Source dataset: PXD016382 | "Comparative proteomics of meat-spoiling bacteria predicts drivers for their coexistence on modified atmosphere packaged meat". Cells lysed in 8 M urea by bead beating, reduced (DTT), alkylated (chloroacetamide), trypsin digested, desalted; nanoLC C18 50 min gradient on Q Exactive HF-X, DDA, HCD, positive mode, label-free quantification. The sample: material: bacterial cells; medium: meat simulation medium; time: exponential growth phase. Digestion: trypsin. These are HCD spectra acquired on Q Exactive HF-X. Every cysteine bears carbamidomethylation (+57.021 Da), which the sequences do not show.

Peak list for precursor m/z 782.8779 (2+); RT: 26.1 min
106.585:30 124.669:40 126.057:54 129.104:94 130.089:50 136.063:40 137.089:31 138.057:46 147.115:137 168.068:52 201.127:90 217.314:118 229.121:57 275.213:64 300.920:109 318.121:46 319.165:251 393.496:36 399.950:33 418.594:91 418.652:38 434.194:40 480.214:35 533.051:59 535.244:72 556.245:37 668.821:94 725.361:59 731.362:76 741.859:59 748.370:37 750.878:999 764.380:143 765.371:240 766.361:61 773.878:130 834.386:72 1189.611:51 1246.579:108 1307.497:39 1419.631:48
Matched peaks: 147.115 [y1 +K], 319.165 [y3 +GD], 434.194 [y4 +D], 535.244 [y5 +T], 731.362 [y7 +PV], 1189.611 [y11], 668.821 [y12²⁺ +M(+15.99)], 725.361 [y13²⁺ +I], 229.121 [b2 +DI], 834.386 [b7], 1246.579 [b11], 129.104 [y1-H2O], 130.089 [y1-NH3], 201.127 [a2], 750.878 [prec-CH4SO²⁺], 773.878 [prec-H2O²⁺]
Candidate peptides:
1. DIM(+15.99)SQSRPVTDGDK (confidence 99%)
Modifications: oxidation on M3
Mass error: +13.6 ppm
Matched intensity: 60%
Bond coverage: 8 of 13
From protein: Signal peptide peptidase SppA (sppA, A0AAW9K6V7)
Residues: 205-218
Taxon: Carnobacterium maltaromaticum
Order taken from the database: S4-R7, P8-V9, G12-D13